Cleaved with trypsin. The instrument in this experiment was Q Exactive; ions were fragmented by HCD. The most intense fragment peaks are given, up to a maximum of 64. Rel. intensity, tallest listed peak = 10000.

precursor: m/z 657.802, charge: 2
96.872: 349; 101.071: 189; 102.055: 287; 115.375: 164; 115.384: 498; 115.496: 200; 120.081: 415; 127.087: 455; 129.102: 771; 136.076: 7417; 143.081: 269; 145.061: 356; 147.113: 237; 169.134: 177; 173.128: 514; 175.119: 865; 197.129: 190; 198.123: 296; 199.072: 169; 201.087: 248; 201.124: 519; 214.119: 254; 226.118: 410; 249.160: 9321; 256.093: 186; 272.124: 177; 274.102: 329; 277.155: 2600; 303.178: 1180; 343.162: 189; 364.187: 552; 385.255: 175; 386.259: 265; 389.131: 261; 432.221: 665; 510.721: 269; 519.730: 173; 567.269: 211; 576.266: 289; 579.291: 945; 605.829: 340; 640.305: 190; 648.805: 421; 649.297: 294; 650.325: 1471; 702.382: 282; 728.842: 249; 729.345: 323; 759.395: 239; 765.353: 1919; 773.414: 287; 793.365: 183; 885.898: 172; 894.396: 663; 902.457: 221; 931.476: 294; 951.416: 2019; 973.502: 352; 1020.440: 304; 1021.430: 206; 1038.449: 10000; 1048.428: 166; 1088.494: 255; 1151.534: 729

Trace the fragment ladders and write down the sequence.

Since the precursor at m/z 657.802 has charge 2+, its neutral mass is 1313.589 Da.

y series, read from the C-terminus, starting from water plus a proton (19.018):
y1 175.119: +156.101 = R
y2 303.178: +128.059 = Q
y3 432.221: +129.043 = E
y4 579.291: +147.070 = F
y5 650.325: +71.034 = A
y6 765.353: +115.028 = D
y7 894.396: +129.043 = E
y8 951.416: +57.020 = G
y9 1038.449: +87.033 = S
y10 1151.534: +113.085 = L/I
Final y -> MH+: 163.06 = Y

b series (read from the N-terminus; start 1.007, a proton):
b2 277.155: +276.148 = a gap that could be L/I + Y
b3 364.187: +87.032 = S

Sequence matched: YLSGEDAFEQR (theoretical mass 1313.589 Da). Note that the steps do not separate L from I.

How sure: 0.99
Fragment assignments: {"101.071": "imm. Q", "102.055": "imm. E", "120.081": "imm. F", "136.076": "imm. Y", "145.061": "internal-SG", "173.128": "internal-LS-CO", "175.119": "y1", "201.124": "internal-LS", "249.160": "a2", "256.093": "internal-SGE-H2O", "274.102": "internal-SGE", "277.155": "b2", "303.178": "y2", "364.187": "b3", "389.131": "internal-SGED", "432.221": "y3", "510.721": "y9-H2O++", "519.730": "y9++", "567.269": "y10-H2O++", "576.266": "y10++", "579.291": "y4", "650.325": "y5", "765.353": "y6", "894.396": "y7", "951.416": "y8", "1020.440": "y9-H2O", "1021.430": "y9-NH3", "1038.449": "y9", "1151.534": "y10"}